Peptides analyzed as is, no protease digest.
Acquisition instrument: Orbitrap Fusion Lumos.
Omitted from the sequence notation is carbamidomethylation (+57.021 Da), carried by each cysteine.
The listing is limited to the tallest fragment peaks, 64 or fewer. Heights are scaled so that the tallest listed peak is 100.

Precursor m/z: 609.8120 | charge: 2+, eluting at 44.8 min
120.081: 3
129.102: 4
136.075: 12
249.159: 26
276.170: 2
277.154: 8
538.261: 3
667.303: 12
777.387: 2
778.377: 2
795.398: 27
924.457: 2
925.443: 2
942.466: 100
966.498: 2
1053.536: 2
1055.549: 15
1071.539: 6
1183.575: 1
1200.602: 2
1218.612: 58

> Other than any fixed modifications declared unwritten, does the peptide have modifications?
No, there is none to report.

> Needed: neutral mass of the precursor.
M = (m/z − 1.00728) × 2 = 1217.609 Da.

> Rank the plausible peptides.
YIFKERESF
ID confidence: near certain, 99%

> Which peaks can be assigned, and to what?
942.466 y_7, 1218.612 precursor, 795.398 y_6, 249.159 a_2, 1055.549 y_8, 667.303 y_5, 136.075 immonium Y, 277.154 b_2, 538.261 y_4, 120.081 immonium F, 1053.536 b_8, 924.457 y_7-H2O, 925.443 y_7-NH3, 276.170 FK internal, 966.498 b_7, 777.387 y_6-H2O, 778.377 y_6-NH3

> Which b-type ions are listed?
b2, b7 and b8.